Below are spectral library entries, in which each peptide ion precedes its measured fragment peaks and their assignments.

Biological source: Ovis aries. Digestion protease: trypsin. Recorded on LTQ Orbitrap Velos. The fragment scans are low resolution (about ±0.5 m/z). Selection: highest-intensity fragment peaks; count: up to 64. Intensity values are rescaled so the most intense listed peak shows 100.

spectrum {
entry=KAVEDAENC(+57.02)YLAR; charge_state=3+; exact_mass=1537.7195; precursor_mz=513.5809
#mass/charge	rel. int.	assignment
175.17	12	y1
246.17	29	y2
257.89	3
267.24	8
268.24	4
275.20	6
295.18	5
298.18	4
299.19	9
324.40	4
341.83	8	y5++
359.26	94	y3
360.31	11	y3 isotope
372.40	4	b7++
398.68	12	y6++
399.30	5
410.38	3	b4-H2O
428.47	12	b4
429.43	11
437.92	17
454.95	6
463.53	7	y7++
477.90	4
483.46	4
487.12	4
522.43	100	y4
523.36	22	y4 isotope
536.65	6
543.37	15	b5
544.50	5	b5 isotope
545.48	4
563.19	4
568.47	9
573.45	5
574.68	6
582.40	6
590.95	13	b10++
596.19	4
612.44	6
613.73	5
614.50	26	b6
615.43	10	b6 isotope
621.34	15
622.06	18
623.11	4
630.99	4
632.03	4
638.72	4
644.46	5
647.54	8	b11++
662.74	5
663.51	3
665.03	4
679.53	4
682.41	27	y5
683.46	10	y5 isotope
688.85	5
743.48	25	b7
744.60	10	b7 isotope
779.45	8
796.50	20	y6
797.56	8	y6 isotope
857.63	9	b8
858.58	6	b8 isotope
}
Match probability: 99%

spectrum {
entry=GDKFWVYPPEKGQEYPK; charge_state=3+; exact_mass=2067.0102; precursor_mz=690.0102
#mass/charge	rel. int.	assignment
226.22	12	y2-H2O
244.24	22	y2
283.17	18
334.19	11
379.30	10
407.29	18	y3
411.95	10
430.24	28
431.28	11
433.31	11
448.31	47	b4
449.23	12	b4 isotope
452.23	16
529.35	15
538.35	14	y9++
543.34	10
551.32	12
561.44	10
586.98	100	y10++
591.44	10
606.46	10	a5
612.53	13
616.54	14
627.26	13
632.68	16
633.41	13
634.43	22	b5
640.02	9
655.32	11
656.70	11
659.85	11
661.08	14
662.41	18
717.88	10	y12++
718.55	11
721.40	24	y6
732.62	10
733.51	25	b6
747.55	10
750.92	10
766.42	12
800.62	12
802.14	11
811.17	80	y13++
812.09	13
829.62	20
838.99	10
849.68	17	y7
850.63	10	y7 isotope
868.52	12	a7
878.56	14	b7-H2O
884.71	61	y14++
885.59	9
896.61	64	b7
897.59	34	b7 isotope
907.49	11
912.95	15	b15++
913.81	13
929.45	39
978.49	9
1075.72	40	y9
1076.67	23	y9 isotope
1172.70	50	y10
1173.72	20	y10 isotope
}
Match probability: 99%

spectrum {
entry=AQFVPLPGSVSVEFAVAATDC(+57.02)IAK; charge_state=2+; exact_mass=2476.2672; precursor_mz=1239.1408
#mass/charge	rel. int.	assignment
446.13	13	b4
518.36	6
599.47	9
617.37	7
628.37	9	a6
656.46	11	b6
707.31	11	y6
737.67	6
778.55	23	y7
779.53	7	y7 isotope
849.45	34	y8
850.57	9	y8 isotope
866.48	6
874.42	7
911.80	15	y18++
948.57	23	y9
978.64	8	b10-H2O
996.63	8	b10
997.65	12
1007.58	13
1016.55	26	y20++
1017.22	10
1019.52	8	y10
1020.48	14
1064.77	7
1066.02	6
1066.78	11	b11-NH3
1086.71	7
1124.64	7
1164.41	18
1165.99	15
1166.73	19	y11
1181.64	15
1182.70	8
1183.80	6
1195.57	8
1203.16	7
1278.73	8	y12-NH3
1295.85	30	y12
1296.78	41
1312.88	8
1313.73	9
1394.66	6	y13
1395.68	12
1409.76	7
1459.48	8
1481.91	39	y14
1482.91	22	y14 isotope
1499.76	7
1500.69	7
1505.50	7
1528.88	6
1581.02	11	y15
1582.11	11	y15 isotope
1600.15	7
1605.13	10
1629.03	6	b16
1629.98	11
1667.84	7	y16
1668.88	8	y16 isotope
1700.07	7	b17
1711.33	6
1822.12	100	y18
1823.19	59	y18 isotope
}
Match probability: 99%